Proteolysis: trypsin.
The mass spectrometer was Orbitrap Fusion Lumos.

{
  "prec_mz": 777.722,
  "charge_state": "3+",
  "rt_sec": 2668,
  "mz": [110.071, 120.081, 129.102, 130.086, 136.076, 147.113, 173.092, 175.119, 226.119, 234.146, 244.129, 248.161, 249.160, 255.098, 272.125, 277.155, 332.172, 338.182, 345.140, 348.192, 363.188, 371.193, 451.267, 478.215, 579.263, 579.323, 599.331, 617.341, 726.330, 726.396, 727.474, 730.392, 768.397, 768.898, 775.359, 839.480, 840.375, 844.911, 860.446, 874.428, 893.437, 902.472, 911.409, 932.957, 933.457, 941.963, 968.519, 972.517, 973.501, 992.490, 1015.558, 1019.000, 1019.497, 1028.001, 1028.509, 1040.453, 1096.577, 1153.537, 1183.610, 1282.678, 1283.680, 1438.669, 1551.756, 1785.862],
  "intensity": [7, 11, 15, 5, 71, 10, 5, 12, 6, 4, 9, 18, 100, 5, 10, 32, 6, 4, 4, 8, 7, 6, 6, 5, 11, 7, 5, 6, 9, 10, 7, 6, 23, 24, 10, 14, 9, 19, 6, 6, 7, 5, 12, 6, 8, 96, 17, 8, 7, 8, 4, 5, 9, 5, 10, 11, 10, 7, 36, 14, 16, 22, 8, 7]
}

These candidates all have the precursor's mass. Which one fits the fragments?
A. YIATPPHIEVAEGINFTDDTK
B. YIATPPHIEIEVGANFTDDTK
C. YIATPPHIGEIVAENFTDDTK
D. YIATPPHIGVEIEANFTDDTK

Best fit: D
Count the b and y ions that match: 17 for A, 18 for B, 18 for C and 20 for D.

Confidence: 99%
Identified fragments: 147.113 [y1] | 248.161 [y2] | 363.188 [y3] | 478.215 [y4] | 579.263 [y5] | 726.330 [y6] | 840.375 [y7] | 911.409 [y8] | 1040.453 [y9] | 1153.537 [y10] | 1438.669 [y13] | 1551.756 [y14] | 844.911 [y15++] | 1785.862 [y16] | 893.437 [y16++] | 941.963 [y17++] | 992.490 [y18++] | 1028.001 [y19++] | 277.155 [b2] | 348.192 [b3] | 129.102 [y1-H2O] | 130.086 [y1-NH3] | 173.092 [y3-H2O++] | 932.957 [y17-H2O++] | 933.457 [y17-NH3++] | 1019.000 [y19-H2O++] | 1019.497 [y19-NH3++] | 249.160 [a2] | 332.172 [internal PPH] | 110.071 [imm. H] | 120.081 [imm. F] | 136.076 [imm. Y] | 1028.509 [y19++ isotope]